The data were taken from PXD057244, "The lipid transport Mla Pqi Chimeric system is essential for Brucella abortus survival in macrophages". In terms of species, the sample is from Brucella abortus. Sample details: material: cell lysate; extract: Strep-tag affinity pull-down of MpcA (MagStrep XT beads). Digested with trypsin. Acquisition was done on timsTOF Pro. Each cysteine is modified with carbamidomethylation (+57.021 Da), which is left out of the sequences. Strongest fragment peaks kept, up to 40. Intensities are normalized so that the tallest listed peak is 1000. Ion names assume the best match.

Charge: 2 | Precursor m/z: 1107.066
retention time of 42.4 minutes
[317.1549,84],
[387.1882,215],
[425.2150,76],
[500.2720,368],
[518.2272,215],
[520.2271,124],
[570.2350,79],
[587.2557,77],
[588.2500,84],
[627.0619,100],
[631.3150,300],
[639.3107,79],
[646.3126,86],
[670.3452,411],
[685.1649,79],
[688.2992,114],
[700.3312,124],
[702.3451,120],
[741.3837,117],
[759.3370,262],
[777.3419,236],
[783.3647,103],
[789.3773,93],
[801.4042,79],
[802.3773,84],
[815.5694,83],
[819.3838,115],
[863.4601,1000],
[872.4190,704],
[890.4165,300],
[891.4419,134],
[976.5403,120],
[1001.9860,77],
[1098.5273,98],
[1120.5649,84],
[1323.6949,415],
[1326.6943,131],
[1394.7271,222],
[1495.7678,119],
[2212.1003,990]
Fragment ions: {"863.4601": "y8", "872.4190": "b9-H2O", "1323.6949": "y12", "500.2720": "b5", "631.3150": "b6", "890.4165": "b9", "1394.7271": "y13", "387.1882": "b4", "700.3312": "b7-H2O", "976.5403": "y9", "1495.7678": "y14", "819.3838": "b8", "1098.5273": "precursor-NH3++"}
Putative peptide: LSDAIMSTAPSYIPYNIASAK [90%]
PTMs: none | Chemical formula: C99H157N23O32S | Theoretical neutral mass: 2212.1086 Da | Matched intensity: 49% | Cleavages seen: 8 of 20 | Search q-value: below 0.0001 | Taxon: Brucella abortus | Order taken from the database: L1-A4, P10-Y12, P14-K21